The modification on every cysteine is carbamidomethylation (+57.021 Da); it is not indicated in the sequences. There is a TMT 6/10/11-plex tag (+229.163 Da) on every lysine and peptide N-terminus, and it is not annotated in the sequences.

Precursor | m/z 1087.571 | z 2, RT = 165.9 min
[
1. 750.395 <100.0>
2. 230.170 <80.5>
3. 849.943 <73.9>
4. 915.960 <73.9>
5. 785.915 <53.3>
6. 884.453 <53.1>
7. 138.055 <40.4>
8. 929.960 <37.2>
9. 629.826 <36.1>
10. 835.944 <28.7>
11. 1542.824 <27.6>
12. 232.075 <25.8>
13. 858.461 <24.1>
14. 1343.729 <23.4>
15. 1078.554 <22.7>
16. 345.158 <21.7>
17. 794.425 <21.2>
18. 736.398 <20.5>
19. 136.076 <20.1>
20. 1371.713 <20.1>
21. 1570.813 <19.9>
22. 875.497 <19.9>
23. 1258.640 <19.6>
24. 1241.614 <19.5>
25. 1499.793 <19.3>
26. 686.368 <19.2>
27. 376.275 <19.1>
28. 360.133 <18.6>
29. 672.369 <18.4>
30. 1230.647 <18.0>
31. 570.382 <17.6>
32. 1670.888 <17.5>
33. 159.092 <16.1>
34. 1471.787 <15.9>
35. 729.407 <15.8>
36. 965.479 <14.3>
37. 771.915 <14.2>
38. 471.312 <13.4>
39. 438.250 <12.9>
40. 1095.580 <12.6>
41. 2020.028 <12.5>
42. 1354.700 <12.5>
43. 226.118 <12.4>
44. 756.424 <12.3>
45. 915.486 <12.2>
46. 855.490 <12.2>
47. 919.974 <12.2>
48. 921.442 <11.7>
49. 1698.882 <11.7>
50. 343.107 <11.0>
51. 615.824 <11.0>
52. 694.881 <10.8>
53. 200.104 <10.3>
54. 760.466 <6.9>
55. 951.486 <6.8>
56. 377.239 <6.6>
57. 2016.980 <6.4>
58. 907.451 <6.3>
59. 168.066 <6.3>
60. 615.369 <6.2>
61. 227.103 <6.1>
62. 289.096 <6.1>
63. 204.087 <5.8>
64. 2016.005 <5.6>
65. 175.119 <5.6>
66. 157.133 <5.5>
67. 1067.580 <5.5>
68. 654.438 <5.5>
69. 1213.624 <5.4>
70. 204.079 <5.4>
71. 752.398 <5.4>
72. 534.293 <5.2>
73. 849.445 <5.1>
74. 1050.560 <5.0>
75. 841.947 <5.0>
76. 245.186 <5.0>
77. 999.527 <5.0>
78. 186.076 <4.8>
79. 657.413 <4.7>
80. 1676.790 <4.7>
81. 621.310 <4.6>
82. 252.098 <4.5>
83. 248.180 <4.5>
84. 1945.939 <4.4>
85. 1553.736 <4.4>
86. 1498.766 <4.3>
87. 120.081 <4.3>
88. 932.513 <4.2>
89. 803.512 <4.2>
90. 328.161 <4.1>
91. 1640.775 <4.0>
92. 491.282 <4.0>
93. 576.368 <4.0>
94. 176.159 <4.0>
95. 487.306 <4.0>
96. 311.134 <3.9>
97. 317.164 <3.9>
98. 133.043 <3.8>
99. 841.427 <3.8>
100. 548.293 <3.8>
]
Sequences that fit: {"FGGLRDGYYIQAQCAII": "99%"}
Modified residues: only the fixed ones
Explained intensity: 57%
From protein: GTP-binding nuclear protein Ran (RAN, P62826)
Location: 72-88
Neutral mass: 2173.127 Da
Specificity: one end was not made by the enzyme
Labelled peaks: immonium F = 120.081; immonium C(cam) = 133.043; immonium Y = 136.076; internal QA = 200.104; internal CA-CO = 204.079; tag ion = 230.170; internal CA = 232.075; y(2) = 245.186; internal QC = 289.096; internal QAQ = 328.161; internal CAI = 345.158; internal AQC = 360.133; b(1) = 377.239; b(3) = 491.282; b(8)²⁺ = 548.293; b(9)-NH3²⁺ = 621.310; b(9)²⁺ = 629.826; b(10)²⁺ = 686.368; b(11)²⁺ = 750.395; b(5) = 760.466; b(12)²⁺ = 785.915; b(13)-NH3²⁺ = 841.427; b(13)²⁺ = 849.943; b(6)-NH3 = 858.461; b(6) = 875.497; b(7)-NH3 = 915.486; b(14)-NH3²⁺ = 921.442; b(14)²⁺ = 929.960; b(7) = 932.513; b(15)²⁺ = 965.479; a(8) = 1067.580; precursor-H2O²⁺ = 1078.554; b(8) = 1095.580; a(9) = 1230.647; b(9)-NH3 = 1241.614; b(9) = 1258.640; b(10)-NH3 = 1354.700; a(11) = 1471.787; b(11) = 1499.793; a(12) = 1542.824; y(13)-NH3 = 1553.736; b(12) = 1570.813; a(13) = 1670.888; b(13) = 1698.882

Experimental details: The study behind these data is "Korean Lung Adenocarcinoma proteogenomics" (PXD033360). The analysed material came from Homo sapiens. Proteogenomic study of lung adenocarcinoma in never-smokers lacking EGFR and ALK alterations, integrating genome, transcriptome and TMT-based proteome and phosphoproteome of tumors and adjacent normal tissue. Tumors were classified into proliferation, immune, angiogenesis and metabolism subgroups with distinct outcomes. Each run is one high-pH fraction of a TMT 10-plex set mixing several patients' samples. Experimental condition: material: lung tissue; clinical group: never-smoker lung adenocarcinoma without EGFR or ALK alteration; extract: tryptic peptides, high-pH reversed-phase fraction, global proteome; fraction: 10. Proteins were proteolysed with trypsin. Acquired on Q Exactive with HCD.